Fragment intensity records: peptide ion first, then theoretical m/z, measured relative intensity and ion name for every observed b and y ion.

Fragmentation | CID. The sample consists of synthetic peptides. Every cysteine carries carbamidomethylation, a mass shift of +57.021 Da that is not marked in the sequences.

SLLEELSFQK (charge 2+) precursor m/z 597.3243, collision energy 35
201.123 = 23 <b2>
275.171 = 6 <y2>
314.207 = 19 <b3>
422.240 = 46 <y3>
443.250 = 17 <b4>
497.266 = 77 <y8++>
509.272 = 100 <y4>
553.808 = 1 <y9++>
572.293 = 21 <b5>
622.356 = 34 <y5>
685.377 = 56 <b6>
751.398 = 49 <y6>
772.409 = 26 <b7>
880.441 = 72 <y7>
919.477 = 6 <b8>
993.525 = 79 <y8>
1047.536 = 23 <b9>

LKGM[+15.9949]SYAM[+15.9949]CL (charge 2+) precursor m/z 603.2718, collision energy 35
242.186 = 19 <b2>
292.133 = 83 <y2>
299.208 = 1 <b3>
439.168 = 59 <y3>
446.243 = 32 <b4>
457.709 = 12 <b8++>
510.205 = 54 <y4>
533.275 = 20 <b5>
537.724 = 65 <b9++>
546.730 = 22 <y9++>
673.268 = 25 <y5>
696.339 = 69 <b6>
760.300 = 33 <y6>
767.376 = 56 <b7>
907.336 = 2 <y7>
914.411 = 100 <b8>
964.357 = 62 <y8>
1074.442 = 7 <b9>
1092.452 = 5 <y9>

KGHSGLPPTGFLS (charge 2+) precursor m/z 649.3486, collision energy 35
219.134 = 2 <y2>
410.215 = 1 <b4>
423.224 = 1 <y4>
467.236 = 4 <b5>
540.285 = 44 <b11++>
556.790 = 2 <y11++>
580.320 = 40 <b6>
585.301 = 2 <y12++>
596.827 = 100 <b12++>
621.324 = 19 <y6>
677.373 = 3 <b7>
718.377 = 47 <y7>
774.426 = 1 <b8>
831.461 = 1 <y8>
875.473 = 5 <b9>
888.483 = 1 <y9>
932.495 = 4 <b10>
975.515 = 2 <y10>
1079.563 = 10 <b11>
1169.595 = 1 <y12>

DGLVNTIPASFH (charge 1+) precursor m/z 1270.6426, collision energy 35
385.208 = 3 <b4>
390.177 = 2 <y3>
558.267 = 100 <y5>
600.299 = 1 <b6>
671.351 = 6 <y6>
713.383 = 4 <b7>
772.399 = 5 <y7>
881.473 = 1 <b9>
886.442 = 11 <y8>
968.505 = 3 <b10>
985.510 = 6 <y9>
1098.594 = 8 <y10>
1115.573 = 5 <b11>
1155.616 = 35 <y11>